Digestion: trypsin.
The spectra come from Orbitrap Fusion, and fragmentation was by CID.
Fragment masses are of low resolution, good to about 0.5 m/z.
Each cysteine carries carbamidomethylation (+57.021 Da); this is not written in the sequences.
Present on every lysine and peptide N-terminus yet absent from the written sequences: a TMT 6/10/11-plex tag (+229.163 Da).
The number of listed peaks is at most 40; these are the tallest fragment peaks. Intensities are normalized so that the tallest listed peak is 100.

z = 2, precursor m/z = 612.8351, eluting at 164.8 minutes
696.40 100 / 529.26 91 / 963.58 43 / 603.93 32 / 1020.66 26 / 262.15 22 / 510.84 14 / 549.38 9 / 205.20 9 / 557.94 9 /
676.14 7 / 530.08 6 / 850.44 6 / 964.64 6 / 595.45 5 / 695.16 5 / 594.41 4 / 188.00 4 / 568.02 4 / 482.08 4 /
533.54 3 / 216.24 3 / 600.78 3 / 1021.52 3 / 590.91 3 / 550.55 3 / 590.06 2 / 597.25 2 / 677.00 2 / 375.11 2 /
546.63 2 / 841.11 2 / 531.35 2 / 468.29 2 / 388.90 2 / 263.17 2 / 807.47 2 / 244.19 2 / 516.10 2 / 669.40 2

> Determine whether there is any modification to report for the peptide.
No reportable modification.

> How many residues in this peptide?
A total of 9 residues.

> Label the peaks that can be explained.
205.20 = y1 +W, 262.15 = y2 +G, 375.11 = y3 +L, 529.26 = y5 +PG, 549.38 = b3 +VGY, 696.40 = b4 +F, 850.44 = b6 +PG, 963.58 = b7 +L, 1020.66 = b8 +G, 244.19 = y2-H2O, 531.35 = b3-H2O, 603.93 = p-H2O 2+, 530.08 = y5 isotope, 550.55 = b3 isotope, 964.64 = b7 isotope, 1021.52 = b8 isotope

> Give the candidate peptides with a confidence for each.
1. VGYFPGLGW, probability 0.99

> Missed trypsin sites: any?
No, none.

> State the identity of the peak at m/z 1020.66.
Peak m/z 1020.66 -> b8: the first 8 residues (VGYFPGLG), charge 1+.